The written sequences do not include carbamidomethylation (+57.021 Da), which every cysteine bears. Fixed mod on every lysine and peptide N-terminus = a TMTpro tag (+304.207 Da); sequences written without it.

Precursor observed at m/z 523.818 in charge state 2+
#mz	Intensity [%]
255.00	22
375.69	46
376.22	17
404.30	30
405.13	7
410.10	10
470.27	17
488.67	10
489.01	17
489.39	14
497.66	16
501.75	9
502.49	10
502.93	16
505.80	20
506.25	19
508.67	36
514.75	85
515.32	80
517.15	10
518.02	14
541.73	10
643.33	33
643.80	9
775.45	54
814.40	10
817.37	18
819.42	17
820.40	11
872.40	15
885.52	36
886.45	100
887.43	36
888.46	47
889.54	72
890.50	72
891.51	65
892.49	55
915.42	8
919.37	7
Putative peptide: VINGSPR (0.95)
PTMs: only the fixed ones
Chemical formula: C39[13C]7H80N12[15N]2O13
Explained intensity: 22%
Precursor neutral mass: 1045.621 Da
Explained peaks: 376.22 -> a1, 404.30 -> b1, 405.13 -> b1 M+1, 489.39 -> a2, 514.75 -> precursor-H2O(2+), 517.15 -> b2, 643.33 -> y6, 775.45 -> b5, 872.40 -> b6

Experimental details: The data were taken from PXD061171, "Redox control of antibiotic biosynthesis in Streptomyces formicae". The sample was prepared from Streptomyces formicae. Experimental condition: material: whole-cell biomass; medium: SFM agar; time: 5 days growth. enzyme=trypsin. MS instrument: Orbitrap Eclipse | fragmentation: CID. Fragment m/z values are accurate only to about 0.5.